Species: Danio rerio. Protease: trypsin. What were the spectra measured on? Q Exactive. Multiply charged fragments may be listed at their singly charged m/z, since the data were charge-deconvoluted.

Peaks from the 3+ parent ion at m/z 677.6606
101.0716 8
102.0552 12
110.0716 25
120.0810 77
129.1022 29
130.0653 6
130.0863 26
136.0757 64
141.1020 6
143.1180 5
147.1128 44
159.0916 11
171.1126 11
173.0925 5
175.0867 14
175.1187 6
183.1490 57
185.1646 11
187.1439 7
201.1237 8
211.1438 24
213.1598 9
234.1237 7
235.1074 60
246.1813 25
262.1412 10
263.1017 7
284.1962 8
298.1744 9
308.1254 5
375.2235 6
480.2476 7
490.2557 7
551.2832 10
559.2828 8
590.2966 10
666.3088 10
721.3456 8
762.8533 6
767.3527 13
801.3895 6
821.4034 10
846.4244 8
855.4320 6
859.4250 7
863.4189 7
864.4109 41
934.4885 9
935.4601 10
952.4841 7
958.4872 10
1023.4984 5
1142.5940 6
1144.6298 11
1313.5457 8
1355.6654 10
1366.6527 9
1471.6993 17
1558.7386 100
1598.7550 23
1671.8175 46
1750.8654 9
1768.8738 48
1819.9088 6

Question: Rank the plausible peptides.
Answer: DFPLSGYVEVRYDDEVK, confident

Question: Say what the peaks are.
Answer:
1558.7386: y13+
120.0810: imm F
136.0757: imm Y
235.1074: a2+
183.1490: internal-PL-CO
1768.8738: y15+
1671.8175: y14+
147.1128: y1+
129.1022: y1-H2O+
130.0863: y1-NH3+
246.1813: y2+
211.1438: internal-PL
1471.6993: y12+
102.0552: imm E
590.2966: y15+++
958.4872: y16++
1750.8654: y15-H2O+
298.1744: internal-PLS
201.1237: internal-LS
263.1017: b2+
490.2557: y4+
375.2235: y3+
762.8533: b13-NH3++
1023.4984: y8+
308.1254: internal-SGY